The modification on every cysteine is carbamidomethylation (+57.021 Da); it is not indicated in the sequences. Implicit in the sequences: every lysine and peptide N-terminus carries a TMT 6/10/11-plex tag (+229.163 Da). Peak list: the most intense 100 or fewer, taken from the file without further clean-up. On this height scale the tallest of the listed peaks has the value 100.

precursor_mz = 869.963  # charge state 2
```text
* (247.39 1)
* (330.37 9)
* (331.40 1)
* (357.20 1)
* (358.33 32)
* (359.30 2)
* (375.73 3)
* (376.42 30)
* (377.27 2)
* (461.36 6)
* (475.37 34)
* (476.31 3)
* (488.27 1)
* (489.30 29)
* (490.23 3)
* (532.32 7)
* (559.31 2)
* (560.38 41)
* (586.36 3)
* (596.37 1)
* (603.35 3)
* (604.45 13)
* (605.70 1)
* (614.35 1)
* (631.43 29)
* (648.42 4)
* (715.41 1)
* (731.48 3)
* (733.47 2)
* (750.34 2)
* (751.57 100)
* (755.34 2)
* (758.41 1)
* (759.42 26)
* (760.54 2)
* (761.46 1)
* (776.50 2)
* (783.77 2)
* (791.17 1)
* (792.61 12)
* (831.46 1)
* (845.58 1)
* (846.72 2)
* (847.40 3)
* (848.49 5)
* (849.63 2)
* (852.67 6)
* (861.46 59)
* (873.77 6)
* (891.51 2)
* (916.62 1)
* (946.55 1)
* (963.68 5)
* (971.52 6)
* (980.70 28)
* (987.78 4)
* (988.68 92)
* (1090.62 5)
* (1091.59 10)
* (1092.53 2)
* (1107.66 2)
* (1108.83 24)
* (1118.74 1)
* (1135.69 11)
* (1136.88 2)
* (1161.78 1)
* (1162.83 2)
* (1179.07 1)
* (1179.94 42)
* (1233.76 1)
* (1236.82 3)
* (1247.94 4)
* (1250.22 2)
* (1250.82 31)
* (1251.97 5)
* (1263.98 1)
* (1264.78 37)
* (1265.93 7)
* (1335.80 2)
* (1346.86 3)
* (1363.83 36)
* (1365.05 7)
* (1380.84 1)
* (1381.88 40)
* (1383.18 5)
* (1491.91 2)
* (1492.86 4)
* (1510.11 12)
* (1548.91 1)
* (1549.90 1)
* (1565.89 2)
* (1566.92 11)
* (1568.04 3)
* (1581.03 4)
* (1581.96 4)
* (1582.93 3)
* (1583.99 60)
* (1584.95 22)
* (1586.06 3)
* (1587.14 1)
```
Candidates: {"QMAAQNDFEVK": 0.99}
Share of listed intensity explained: 72%; Bond coverage: 10 of 10; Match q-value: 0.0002; Organism: Paratrimastix pyriformis; Order taken from the database: none
Fragment matches:
376.42,y1
475.37,y2
604.45,y3
751.57,y4
980.70,y6
1108.83,y7
1179.94,y8
1250.82,y9
1381.88,y10
358.33,b1
489.30,b2
560.38,b3
631.43,b4
759.42,b5
873.77,b6
988.68,b7
1135.69,b8
1264.78,b9
1363.83,b10
733.47,y4-H2O
848.49,y5-H2O
963.68,y6-NH3
1090.62,y7-H2O
1091.59,y7-NH3
971.52,b7-NH3
1346.86,b10-NH3
330.37,a1
461.36,a2
532.32,a3
603.35,a4
731.48,a5
1236.82,a9
377.27,y1 isotope
476.31,y2 isotope
490.23,b2 isotope
760.54,b5 isotope
1092.53,y7-NH3 isotope
1136.88,b8 isotope
1251.97,y9 isotope
1265.93,b9 isotope

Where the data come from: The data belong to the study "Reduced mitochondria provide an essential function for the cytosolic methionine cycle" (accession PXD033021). Organism(s): Paratrimastix pyriformis. The sample: material: cells; tmt channels: differential centrifugation subcellular fractions (LOPIT). Proteins were digested with trypsin. Acquired on Orbitrap Fusion with CID. Fragments were measured at unit resolution, so match them within 0.5 m/z.